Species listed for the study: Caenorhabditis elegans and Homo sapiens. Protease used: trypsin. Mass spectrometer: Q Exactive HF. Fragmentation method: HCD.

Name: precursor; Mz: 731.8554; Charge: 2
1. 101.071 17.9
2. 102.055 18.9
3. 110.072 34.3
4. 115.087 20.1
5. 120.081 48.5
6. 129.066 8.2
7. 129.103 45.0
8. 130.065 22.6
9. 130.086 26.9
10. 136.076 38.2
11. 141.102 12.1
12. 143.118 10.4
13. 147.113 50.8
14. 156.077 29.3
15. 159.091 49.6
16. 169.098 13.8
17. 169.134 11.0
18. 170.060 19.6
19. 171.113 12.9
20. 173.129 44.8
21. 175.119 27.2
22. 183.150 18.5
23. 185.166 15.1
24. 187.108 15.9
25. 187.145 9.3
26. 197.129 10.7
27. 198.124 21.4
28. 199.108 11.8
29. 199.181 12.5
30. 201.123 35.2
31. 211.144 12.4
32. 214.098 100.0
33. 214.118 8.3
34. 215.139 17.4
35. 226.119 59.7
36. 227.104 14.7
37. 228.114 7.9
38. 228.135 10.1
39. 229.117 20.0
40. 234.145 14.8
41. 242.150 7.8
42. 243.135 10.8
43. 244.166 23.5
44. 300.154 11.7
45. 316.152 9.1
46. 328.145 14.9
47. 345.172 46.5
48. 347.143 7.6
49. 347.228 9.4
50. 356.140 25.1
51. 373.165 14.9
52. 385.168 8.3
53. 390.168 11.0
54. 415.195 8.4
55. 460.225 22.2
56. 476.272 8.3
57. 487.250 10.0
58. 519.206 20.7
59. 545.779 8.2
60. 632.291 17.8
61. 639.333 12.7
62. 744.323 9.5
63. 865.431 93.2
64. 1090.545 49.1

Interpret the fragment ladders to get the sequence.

Precursor m/z = 731.8554, charge = 2+, neutral mass = 1461.696 Da.

In the y series, reading runs from the C-terminus and begins at water plus a proton (19.018):
y1 147.113: +128.095 = K
y2 234.145: +87.032 = S
y3 347.228: +113.083 = L/I
y4 476.272: +129.044 = E
y5 639.333: +163.061 = Y
y7 865.431: +226.098 = possibly E + P (order not shown)
y9 1090.545: +225.114 = possibly P + Q (order not shown)
Beyond the last y ion, up to the whole peptide (MH+): 372.16 = possibly W + W

Result: <gap 372.16><gap 225.114><gap 226.098>YELSK, incomplete where a mass is shown. Read L as L or I.

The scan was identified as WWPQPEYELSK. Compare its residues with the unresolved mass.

372.16 = WW (calculated 372.159)
225.114 = PQ (calculated 225.111)
226.098 = PE (calculated 226.095)
The peptide's calculated mass is 1461.693 Da.

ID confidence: firm
What each peak is: 101.07 immonium Q, 102.06 immonium E, 129.10 y1-H2O, 130.09 y1-NH3, 136.08 immonium Y, 147.11 y1, 159.09 immonium W, 234.15 y2, 345.17 a2, 347.23 y3, 373.17 b2, 390.17 int. PEY, 476.27 y4, 519.21 int. PEYE, 545.78 y9++, 632.29 int. PEYEL, 639.33 y5, 744.32 int. PQPEYE, 865.43 y7, 1090.55 y9